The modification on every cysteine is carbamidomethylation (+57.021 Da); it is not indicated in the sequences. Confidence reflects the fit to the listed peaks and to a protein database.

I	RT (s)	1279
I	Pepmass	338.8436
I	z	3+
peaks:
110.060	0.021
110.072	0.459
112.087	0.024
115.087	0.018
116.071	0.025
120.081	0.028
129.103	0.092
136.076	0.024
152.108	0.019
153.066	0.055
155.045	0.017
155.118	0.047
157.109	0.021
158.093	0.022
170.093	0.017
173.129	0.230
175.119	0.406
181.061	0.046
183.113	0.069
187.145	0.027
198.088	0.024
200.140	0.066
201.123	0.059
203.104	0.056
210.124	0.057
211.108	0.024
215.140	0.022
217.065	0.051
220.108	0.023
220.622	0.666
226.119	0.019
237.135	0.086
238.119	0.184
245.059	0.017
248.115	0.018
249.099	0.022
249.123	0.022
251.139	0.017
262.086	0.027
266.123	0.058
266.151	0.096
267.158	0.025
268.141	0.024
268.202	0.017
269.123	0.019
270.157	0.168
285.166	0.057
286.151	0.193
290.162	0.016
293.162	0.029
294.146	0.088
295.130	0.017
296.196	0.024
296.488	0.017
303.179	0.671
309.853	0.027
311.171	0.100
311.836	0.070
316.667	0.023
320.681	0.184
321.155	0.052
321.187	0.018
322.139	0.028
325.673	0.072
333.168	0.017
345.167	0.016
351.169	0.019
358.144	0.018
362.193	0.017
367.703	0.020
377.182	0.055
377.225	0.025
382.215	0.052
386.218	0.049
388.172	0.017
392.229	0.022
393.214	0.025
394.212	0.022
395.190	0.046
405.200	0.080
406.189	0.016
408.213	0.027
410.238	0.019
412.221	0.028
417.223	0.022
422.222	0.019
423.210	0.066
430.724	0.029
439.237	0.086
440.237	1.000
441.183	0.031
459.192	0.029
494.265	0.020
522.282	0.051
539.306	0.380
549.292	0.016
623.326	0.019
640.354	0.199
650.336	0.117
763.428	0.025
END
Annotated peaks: 175.119 (y1), 303.179 (y2), 440.237 (y3), 220.622 (y3++), 539.306 (y4), 270.157 (y4++), 640.354 (y5), 320.681 (y5++), 377.225 (y6++), 262.086 (b2), 157.109 (y1-H2O), 158.093 (y1-NH3), 285.166 (y2-H2O), 286.151 (y2-NH3), 423.210 (y3-NH3), 522.282 (y4-NH3), 623.326 (y5-NH3), 198.088 (b2-CH4SO), 245.059 (b2-NH3), 311.171 (b3-CH4SO), 358.144 (b3-NH3), 412.221 (b4-CH4SO), 459.192 (b4-NH3), 333.168 (precursor-NH3+++), 173.129 (internal-TV-CO), 183.113 (internal-TV-H2O), 187.145 (internal-LT-CO), 201.123 (internal-TV), 215.140 (internal-LT), 237.135 (internal-VH), 110.072 (immonium H), 112.087 (immonium R-NH3)
Match: M(ox)NLTVHQR, high, 99%
Modified residues: oxidation on M1; Calculated monoisotopic mass: 1013.5076 Da; Precursor mass error: +1.3 ppm; Bond coverage: 6 of 7

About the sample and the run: The sample derives from Homo sapiens. Protease: trypsin. Ions fragmented via HCD.